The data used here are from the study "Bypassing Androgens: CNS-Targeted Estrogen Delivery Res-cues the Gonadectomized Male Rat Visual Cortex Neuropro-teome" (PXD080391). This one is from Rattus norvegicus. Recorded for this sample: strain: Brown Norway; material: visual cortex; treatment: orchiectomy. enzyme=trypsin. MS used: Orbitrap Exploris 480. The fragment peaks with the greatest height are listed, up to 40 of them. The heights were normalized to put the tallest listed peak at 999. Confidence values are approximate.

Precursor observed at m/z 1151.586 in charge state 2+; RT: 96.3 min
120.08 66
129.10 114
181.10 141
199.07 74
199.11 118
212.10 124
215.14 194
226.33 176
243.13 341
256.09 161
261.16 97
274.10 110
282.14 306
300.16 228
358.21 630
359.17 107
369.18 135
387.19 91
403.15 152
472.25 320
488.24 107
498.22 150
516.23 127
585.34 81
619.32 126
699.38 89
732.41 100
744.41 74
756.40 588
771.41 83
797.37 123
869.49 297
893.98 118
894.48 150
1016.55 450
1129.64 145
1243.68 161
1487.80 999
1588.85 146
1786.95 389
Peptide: IEGSEPTTPFNLFIGNLNPNK
Posterior probability: 99%
PTMs: none
Elemental formula: C104H160N26O33
Calculated monoisotopic mass: 2301.1641 Da
Explained intensity: 96%
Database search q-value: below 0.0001
Species: Rattus norvegicus
Order not fixed by the main ion series: I1-E2, P6-T7, P9-F10, N20-K21
Fragment matches:
120.08 66 F immonium
129.10 114 y1-H2O
181.10 141 int. PT-H2O
199.07 74 n/a
199.11 118 int. PT
212.10 124 int. NP
215.14 194 a2
226.33 176 n/a
243.13 341 b2
256.09 161 int. EGS-H2O
261.16 97 y2
274.10 110 int. EGS
282.14 306 b3-H2O
300.16 228 b3
358.21 630 y3
359.17 107 int. PFN
369.18 135 b4-H2O
387.19 91 b4
403.15 152 int. EGSE
472.25 320 y4
488.24 107 a5
498.22 150 b5-H2O
516.23 127 b5
585.34 81 y5
619.32 126 int. PFNLF
699.38 89 y6
732.41 100 int. PFNLFI
744.41 74 y13^2
756.40 588 y7
771.41 83 n/a
797.37 123 b8-H2O
869.49 297 y8
893.98 118 y16^2
894.48 150 y16^2+i
1016.55 450 y9
1129.64 145 y10
1243.68 161 y11
1487.80 999 y13
1588.85 146 y14
1786.95 389 y16